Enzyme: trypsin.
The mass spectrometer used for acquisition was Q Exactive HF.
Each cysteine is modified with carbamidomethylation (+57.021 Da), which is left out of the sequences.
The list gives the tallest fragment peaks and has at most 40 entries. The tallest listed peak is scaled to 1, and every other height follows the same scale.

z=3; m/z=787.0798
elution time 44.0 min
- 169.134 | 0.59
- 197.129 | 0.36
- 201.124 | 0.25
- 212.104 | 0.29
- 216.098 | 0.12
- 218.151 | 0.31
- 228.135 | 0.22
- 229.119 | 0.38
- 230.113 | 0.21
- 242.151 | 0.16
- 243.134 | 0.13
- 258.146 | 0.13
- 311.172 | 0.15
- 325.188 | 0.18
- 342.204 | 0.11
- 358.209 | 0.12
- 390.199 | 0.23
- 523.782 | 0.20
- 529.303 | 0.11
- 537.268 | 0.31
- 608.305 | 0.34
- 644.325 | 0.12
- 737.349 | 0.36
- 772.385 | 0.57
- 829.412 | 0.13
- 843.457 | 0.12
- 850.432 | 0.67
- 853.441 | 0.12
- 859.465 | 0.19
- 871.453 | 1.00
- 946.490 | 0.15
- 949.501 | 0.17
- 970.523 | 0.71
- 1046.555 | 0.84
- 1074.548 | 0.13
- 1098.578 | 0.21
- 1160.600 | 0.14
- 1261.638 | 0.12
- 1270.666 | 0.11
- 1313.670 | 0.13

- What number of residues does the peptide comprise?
  Residues: 22.

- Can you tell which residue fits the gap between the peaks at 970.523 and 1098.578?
  The gap is 128.055, which matches glutamine (Q), residue mass 128.059.

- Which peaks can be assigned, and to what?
  y(2) 218.151, y(4) 390.199, y(5) 537.268, y(6) 608.305, y(7) 737.349, y(8) 850.432, y(9) 949.501, y(10) 1046.555, y(10)^2 523.782, y(11) 1160.600, y(12) 1261.638, b(5) 529.303, b(6) 644.325, b(7) 772.385, b(8) 871.453, b(9) 970.523, b(10) 1098.578, b(12) 1313.670, y(2)-17 201.124, b(8)-18 853.441, a(8) 843.457, int(PV-28) 169.134, int(PV) 197.129, int(NP) 212.104, int(TN) 216.098, int(QV) 228.135, int(QT) 230.113, int(LE) 243.134, int(NPV) 311.172, int(VLE) 342.204

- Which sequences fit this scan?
  KGTLEDQVVQTNPVLEAFGN[Deamidated]AK, probability 0.98

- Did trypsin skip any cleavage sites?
  Count: 1. Location: after K1.